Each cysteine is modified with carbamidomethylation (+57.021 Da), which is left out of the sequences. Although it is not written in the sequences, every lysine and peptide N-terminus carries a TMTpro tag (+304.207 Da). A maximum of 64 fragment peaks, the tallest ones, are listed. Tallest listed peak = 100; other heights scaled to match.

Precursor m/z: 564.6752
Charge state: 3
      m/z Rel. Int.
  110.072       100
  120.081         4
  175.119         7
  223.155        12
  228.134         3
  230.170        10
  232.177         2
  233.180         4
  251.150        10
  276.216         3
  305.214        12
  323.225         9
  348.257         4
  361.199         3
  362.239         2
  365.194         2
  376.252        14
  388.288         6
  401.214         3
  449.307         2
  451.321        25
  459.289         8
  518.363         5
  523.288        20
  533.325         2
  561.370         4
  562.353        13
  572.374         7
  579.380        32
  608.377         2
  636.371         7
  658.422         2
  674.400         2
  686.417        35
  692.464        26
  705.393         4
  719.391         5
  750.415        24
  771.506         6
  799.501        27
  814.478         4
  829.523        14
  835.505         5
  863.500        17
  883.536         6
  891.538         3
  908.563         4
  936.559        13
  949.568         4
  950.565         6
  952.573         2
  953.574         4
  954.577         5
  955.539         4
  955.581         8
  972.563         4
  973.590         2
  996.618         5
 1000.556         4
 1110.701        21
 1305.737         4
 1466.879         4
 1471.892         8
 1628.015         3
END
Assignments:
m/z 110.072: Imm-H
m/z 686.417: b4-CH4SO
m/z 579.380: y2
m/z 799.501: b5-CH4SO
m/z 692.464: y3
m/z 451.321: y1
m/z 750.415: b4
m/z 523.288: b2
m/z 863.500: b5
m/z 829.523: y4
m/z 376.252: b1
m/z 936.559: b6-CH4SO
m/z 562.353: y2-NH3
m/z 223.155: int LH-CO
m/z 305.214: tag ion
m/z 251.150: int LH
m/z 459.289: b2-CH4SO
m/z 636.371: b3
m/z 572.374: b3-CH4SO
m/z 835.505: a5
m/z 561.370: y2-H2O
m/z 972.563: a6
m/z 348.257: a1
m/z 1000.556: b6
m/z 228.134: int IN
m/z 608.377: a3
m/z 365.194: int NLH
Proposed peptide: AM[Oxidation]INLHIQK
How sure: 0.99
PTMs: oxidation on M2 | Formula: C63[13C]14H132N16[15N]4O19S | Backbone bonds with an ion: 8 of 8 | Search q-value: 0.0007 | Protein match: CDGSH iron-sulfur domain-containing protein 1 (CISD1, Q9NZ45) | Precursor neutral mass: 1691.004 Da | Stretches of unproven order: none

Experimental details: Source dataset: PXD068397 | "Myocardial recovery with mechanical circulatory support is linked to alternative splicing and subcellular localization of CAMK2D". Species: Homo sapiens. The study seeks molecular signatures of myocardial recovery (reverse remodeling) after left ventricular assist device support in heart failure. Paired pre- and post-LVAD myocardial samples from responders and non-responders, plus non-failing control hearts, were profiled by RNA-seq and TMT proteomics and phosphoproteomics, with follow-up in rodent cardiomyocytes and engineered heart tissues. For digestion, trypsin was used. Measurements were performed with Q Exactive HF-X as the instrument. Charge deconvolution was applied to those fragments whose charge was readable.